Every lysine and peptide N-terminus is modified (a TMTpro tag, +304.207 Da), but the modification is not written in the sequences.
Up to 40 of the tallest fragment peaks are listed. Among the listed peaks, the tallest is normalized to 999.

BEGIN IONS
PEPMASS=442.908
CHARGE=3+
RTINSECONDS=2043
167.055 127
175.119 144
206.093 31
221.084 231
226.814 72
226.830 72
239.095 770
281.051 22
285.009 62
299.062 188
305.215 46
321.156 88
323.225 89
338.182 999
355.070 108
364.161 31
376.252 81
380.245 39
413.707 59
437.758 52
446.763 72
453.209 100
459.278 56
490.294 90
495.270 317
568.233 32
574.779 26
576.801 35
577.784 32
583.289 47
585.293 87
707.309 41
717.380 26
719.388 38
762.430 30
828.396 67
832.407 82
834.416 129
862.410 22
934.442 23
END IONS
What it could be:
  ANLRDN[+0.9840]YR (0.99)
Modifications: deamidation on N6
Theoretical neutral mass: 1325.7013 Da
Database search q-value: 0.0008
Residues whose order the peaks leave open: L3-R4
What each peak is: 175.119: y1, 305.215: cleaved tag, 321.156: y2-NH3, 338.182: y2, 376.252: b1, 380.245: b4 2+, 437.758: b5 2+, 453.209: y3, 490.294: b2, 495.270: b6 2+, 568.233: y4, 576.801: b7 2+, 707.309: y5-NH3, 934.442: y7-NH3

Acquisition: Proteins were cut into peptides with trypsin. Recorded on Orbitrap Fusion Lumos.